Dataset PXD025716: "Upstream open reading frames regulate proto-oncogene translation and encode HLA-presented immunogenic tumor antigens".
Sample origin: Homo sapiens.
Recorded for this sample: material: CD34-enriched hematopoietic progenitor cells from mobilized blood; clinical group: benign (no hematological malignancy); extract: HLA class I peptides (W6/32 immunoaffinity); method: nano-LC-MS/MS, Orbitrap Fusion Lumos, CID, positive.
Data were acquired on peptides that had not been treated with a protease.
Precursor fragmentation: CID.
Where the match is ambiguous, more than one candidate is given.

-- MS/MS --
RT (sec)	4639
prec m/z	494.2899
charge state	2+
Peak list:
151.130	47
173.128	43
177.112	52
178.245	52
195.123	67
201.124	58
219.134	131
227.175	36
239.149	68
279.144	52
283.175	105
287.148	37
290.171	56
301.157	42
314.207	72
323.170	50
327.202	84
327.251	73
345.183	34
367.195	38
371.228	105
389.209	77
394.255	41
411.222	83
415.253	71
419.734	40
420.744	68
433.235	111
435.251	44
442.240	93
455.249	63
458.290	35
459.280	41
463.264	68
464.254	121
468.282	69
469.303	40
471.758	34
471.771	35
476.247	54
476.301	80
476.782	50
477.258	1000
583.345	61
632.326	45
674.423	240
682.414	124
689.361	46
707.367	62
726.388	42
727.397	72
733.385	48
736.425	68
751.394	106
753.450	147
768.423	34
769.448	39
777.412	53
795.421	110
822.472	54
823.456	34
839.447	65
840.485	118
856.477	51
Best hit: SLLGPLTSSL
Posterior probability: 90%
Other possibilities: none
Modified residues: none; Formula: C44H78N10O15; Calculated mass: 986.5648 Da; Precursor error: +0.4 ppm; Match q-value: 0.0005; Species: Homo sapiens; Precursor neutral mass: 986.565 Da
Peaks accounted for: y2 (219.134); b2 (201.124); b3 (314.207); b4 (371.228); b5 (468.282); b7 (682.414); b8 (769.448); b9 (856.477); a2 (173.128)